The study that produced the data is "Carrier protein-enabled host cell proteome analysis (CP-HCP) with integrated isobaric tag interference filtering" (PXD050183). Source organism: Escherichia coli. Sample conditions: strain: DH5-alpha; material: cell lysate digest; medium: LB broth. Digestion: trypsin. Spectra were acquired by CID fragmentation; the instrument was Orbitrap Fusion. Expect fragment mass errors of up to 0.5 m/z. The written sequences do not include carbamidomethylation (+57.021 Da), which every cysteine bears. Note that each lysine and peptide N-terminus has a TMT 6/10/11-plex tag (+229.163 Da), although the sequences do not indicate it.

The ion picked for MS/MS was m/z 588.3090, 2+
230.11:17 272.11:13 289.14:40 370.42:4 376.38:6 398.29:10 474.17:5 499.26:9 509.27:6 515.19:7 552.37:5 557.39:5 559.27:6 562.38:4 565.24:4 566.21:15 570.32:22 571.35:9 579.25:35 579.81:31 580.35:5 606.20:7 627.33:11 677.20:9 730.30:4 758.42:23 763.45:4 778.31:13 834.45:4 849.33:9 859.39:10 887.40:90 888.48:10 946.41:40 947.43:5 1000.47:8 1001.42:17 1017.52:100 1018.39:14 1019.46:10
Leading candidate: PATAGMENR
Confidence: secure, 99%
Modified residues: only the fixed ones | Chemical formula: C45[13C]4H83N14[15N]O16S | Precursor error: +5.7 ppm | Matched intensity: 54% | Backbone bonds with an ion: 8 of 8 | Protein match: Cytosol non-specific dipeptidase (pepD, P15288) | Position in protein: 60-68
Matched peaks: 289.14 y2+; 606.20 y5+; 677.20 y6+; 778.31 y7+; 849.33 y8+; 398.29 b2+; 499.26 b3+; 570.32 b4+; 627.33 b5+; 758.42 b6+; 887.40 b7+; 1001.42 b8+; 272.11 y2-NH3+; 552.37 b4-H2O+; 730.30 a6+; 859.39 a7+; 579.25 precursor-H2O++; 571.35 b4+ 13C; 888.48 b7+ 13C